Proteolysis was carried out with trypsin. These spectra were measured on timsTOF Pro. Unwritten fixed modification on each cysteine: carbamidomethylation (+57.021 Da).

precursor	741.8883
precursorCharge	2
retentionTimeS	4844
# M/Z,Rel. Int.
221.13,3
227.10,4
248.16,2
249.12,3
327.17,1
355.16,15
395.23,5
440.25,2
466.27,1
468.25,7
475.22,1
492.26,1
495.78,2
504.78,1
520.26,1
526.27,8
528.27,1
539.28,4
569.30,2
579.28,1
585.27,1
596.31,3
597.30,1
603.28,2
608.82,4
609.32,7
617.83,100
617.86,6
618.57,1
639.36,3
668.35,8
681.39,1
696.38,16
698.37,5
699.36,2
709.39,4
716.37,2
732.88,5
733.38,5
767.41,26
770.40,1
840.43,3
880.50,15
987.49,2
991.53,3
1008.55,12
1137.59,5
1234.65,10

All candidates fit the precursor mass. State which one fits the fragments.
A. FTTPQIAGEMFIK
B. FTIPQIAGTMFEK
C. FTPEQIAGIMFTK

Select C (FTPEQIAGIMFTK). Matched b and y ion counts: 4 for A, 4 for B and 18 for C.

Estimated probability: 0.99
Matched peaks:
  221.13 a2
  227.10 int PE
  248.16 y2
  249.12 b2
  355.16 int PEQ
  395.23 y3
  468.25 int PEQI
  475.22 b4
  495.78 y9-18^2
  504.78 y9^2
  526.27 y4
  539.28 int PEQIA
  569.30 y10^2
  585.27 b5-18
  596.31 int PEQIAG
  603.28 b5
  608.82 y11-18^2
  609.32 y11-17^2
  617.83 y11^2
  639.36 y5
  668.35 y12^2
  696.38 y6
  716.37 b6
  732.88 prec-18^2
  733.38 prec-17^2
  767.41 y7
  880.50 y8
  991.53 y9-17
  1008.55 y9
  1137.59 y10
  1234.65 y11